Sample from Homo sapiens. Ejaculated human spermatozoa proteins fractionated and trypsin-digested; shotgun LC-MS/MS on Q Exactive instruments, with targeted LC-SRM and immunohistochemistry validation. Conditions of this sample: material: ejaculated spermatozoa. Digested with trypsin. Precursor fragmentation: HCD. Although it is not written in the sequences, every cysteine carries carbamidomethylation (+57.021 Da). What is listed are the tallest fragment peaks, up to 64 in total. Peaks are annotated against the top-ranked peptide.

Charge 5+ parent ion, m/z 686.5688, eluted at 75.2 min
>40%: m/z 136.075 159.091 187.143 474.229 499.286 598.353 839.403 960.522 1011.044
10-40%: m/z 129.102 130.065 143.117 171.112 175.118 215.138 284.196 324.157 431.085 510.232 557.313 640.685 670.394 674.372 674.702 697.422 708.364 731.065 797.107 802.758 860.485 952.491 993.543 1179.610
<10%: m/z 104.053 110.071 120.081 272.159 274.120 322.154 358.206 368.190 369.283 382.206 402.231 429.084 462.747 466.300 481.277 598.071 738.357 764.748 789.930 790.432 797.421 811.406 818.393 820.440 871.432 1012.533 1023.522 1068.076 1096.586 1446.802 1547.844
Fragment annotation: 175.118 -> y1+ +R, 474.229 -> y4+ +PSD, 818.393 -> y7+ +TKD, 789.930 -> y13++, 960.522 -> y16++ +PML, 640.685 -> y16+++, 1011.044 -> y17++ +T, 674.372 -> y17+++, 731.065 -> y19+++ +GI, 764.748 -> y20+++ +T, 802.758 -> y22+++ +GG, 215.138 -> b2+ +TL, 708.364 -> b7+, 839.403 -> b8+ +M, 952.491 -> b9+ +I, 1023.522 -> b10+ +A, 187.143 -> a2+, 811.406 -> a8+, 272.159 -> internal TGI, 104.053 -> immonium M, 110.071 -> immonium H, 674.702 -> y17+++ iso1, 790.432 -> y13++ iso1
Candidates:
1. TLADHLGMIAGGTGITPMLQLIRHITKDPSDR (probable)
Molecular formula: C148H250N44O45S2 | Calculated mass: 3427.8068 Da | Mass error: +0.2 ppm | Intensity explained: 43% | Taxon: Homo sapiens | Precursor neutral mass: 3427.808 Da